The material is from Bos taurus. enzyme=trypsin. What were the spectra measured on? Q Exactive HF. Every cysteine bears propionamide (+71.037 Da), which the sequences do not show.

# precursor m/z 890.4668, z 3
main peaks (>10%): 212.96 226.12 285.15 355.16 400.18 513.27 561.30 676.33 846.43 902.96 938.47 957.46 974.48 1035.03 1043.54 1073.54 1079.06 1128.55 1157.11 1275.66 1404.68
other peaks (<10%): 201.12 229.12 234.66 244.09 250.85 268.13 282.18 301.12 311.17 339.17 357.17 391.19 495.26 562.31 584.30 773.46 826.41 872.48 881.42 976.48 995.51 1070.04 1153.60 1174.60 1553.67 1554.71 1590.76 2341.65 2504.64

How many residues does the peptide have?
Residue count: 26.

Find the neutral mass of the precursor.
2668.379 Da = 3 × (m/z − 1.00728).

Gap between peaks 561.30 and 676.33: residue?
A difference of 115.03 is observed; it matches aspartate (D), residue mass 115.03.

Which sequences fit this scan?
LDQGVAPLAGTNKETTVQGLDGLSER
Chance of being right: 99%

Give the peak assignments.
201.12 [a2], 229.12 [b2], 244.09 [internal-DQ], 282.18 [internal-APL], 285.15 [internal-QGV], 339.17 [b3-H2O], 357.17 [b3], 391.19 [y3], 400.18 [internal-DQGV], 495.26 [b5-H2O], 513.27 [b5], 561.30 [y5], 584.30 [b6], 676.33 [y6], 846.43 [y8], 902.96 [y17(2+)], 938.47 [y18(2+)], 957.46 [y9-NH3], 974.48 [y9], 1035.03 [y20-NH3(2+)], 1043.54 [y20(2+)], 1070.04 [y21-H2O(2+)], 1073.54 [y10], 1079.06 [y21(2+)], 1157.11 [y23(2+)], 1174.60 [y11], 1275.66 [y12], 1404.68 [y13]

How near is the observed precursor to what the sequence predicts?
Computed m/z 890.4629, giving +4.4 ppm error.